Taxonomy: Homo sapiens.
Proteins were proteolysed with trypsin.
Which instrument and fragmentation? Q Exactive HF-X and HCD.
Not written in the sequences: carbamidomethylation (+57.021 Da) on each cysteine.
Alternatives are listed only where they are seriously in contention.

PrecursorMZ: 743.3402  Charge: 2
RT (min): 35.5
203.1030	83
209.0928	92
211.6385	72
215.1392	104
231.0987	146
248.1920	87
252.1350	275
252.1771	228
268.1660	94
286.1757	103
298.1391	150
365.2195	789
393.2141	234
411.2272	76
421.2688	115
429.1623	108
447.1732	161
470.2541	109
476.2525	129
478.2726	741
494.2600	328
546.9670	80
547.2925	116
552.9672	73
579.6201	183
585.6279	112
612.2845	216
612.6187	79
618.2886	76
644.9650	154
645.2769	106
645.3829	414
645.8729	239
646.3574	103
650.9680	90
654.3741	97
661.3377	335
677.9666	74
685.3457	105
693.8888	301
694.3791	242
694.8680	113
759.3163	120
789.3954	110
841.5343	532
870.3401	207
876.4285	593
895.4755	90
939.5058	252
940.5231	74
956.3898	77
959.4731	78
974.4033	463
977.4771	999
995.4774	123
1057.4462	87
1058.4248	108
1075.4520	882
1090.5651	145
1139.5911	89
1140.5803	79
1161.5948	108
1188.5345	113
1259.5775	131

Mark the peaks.
977.4771 y9-98, 1075.4520 y9, 478.2726 y4, 876.4285 y8-98, 974.4033 y8, 661.3377 y6-98, 494.2600 b5-18, 393.2141 b4-18, 252.1771 y2, 870.3401 y7-17, 298.1391 b3, 1090.5651 y10-98, 1259.5775 y11, 759.3163 y6, 547.2925 y5-98, 1188.5345 y10, 789.3954 y7-98, 1058.4248 y9-17, 1161.5948 y11-98, 645.2769 y5, 215.1392 int. IT, 286.1757 int. AIT, 268.1660 int. AIT-18, 209.0928 b2-18, 1057.4462 y9-18, 956.3898 y8-18, 411.2272 b4

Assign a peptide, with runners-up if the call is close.
EPAITSQNS[+79.9663]PEAR[+6.0201]
Match confidence: high, 99%

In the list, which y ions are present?
y2, y4, y5, y6, y8, y9, y10 and y11.

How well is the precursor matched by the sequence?
Using the theoretical m/z of 743.3375, one obtains an error of +3.7 ppm.

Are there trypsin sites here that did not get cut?
No site was missed.